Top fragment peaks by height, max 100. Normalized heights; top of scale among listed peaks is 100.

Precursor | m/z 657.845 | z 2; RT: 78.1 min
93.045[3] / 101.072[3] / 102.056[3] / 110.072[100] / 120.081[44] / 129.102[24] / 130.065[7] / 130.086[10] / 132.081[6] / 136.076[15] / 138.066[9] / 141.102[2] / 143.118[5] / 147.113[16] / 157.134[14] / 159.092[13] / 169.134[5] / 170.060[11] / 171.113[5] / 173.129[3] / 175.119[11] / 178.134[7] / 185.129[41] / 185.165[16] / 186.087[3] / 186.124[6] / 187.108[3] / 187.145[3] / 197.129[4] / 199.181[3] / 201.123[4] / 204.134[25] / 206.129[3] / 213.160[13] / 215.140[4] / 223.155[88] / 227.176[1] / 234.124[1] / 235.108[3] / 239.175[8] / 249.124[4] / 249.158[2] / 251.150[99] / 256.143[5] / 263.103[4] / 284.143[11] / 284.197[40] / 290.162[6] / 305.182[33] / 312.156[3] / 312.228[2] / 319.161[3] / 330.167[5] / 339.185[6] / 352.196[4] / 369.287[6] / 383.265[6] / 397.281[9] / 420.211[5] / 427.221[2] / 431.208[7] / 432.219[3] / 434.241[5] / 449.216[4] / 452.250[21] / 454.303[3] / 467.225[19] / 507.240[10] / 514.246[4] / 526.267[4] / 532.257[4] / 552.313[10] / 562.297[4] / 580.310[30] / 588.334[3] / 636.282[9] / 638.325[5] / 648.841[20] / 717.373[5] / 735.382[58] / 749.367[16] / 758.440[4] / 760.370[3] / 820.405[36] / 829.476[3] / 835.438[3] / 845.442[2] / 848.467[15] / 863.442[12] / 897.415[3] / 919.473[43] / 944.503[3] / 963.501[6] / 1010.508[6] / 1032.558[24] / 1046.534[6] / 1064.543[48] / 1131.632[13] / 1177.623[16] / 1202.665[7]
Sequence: HLTDIPWFTGK
ID confidence: very high, 99%
Theoretical neutral mass: 1313.6768 Da | Precursor neutral mass: 1313.675 Da
Ions assigned: imm. H (110.07), imm. F (120.08), y_1-H2O (129.10), y_1-NH3 (130.09), y_1 (147.11), imm. W (159.09), y_2-H2O (186.12), y_2-NH3 (187.11), LT-CO internal (187.15), LT-H2O internal (197.13), y_2 (204.13), LT internal (215.14), a_2 (223.16), FT internal (249.12), b_2 (251.15), y_3 (305.18), LTD-H2O internal (312.16), LTD internal (330.17), b_6²⁺ (339.19), b_3 (352.20), TDIP internal (427.22), PWF internal (431.21), y_4-H2O (434.24), b_4-H2O (449.22), y_4 (452.25), b_4 (467.23), PWFT internal (532.26), a_5 (552.31), b_5-H2O (562.30), b_5 (580.31), y_5 (638.33), precursor-H2O²⁺ (648.84), y_6-H2O (717.37), y_6 (735.38), y_7 (848.47), b_7 (863.44), y_8 (963.50), b_8 (1010.51), y_9-H2O (1046.53), y_9 (1064.54), y_10 (1177.62)
Likely interfering peptide: IAVIVALESTGDK [z=2] - b_2 (185.13), b_3 (284.20), y_3 (319.16), b_4 (397.28), y_4 (420.21), y_5 (507.24), y_6 (636.28), y_7 (749.37), y_8 (820.41), y_9 (919.47), y_10 (1032.56), y_11 (1131.63), y_12 (1202.67)

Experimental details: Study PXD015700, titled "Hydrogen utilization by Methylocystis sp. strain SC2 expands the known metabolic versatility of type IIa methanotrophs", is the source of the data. The sample was obtained from Methylocystis hydrogenophila. The study tests whether the type IIa methanotroph Methylocystis sp. strain SC2 can use hydrogen together with methane to raise biomass and protein yield. Cultures were grown at different CH4/O2 ratios with or without added H2, and their proteomes were compared by label-free proteomics. Sample details: strain: SC2; material: cells. The peptides come from proteins digested with trypsin. MS/MS acquired on Q Exactive.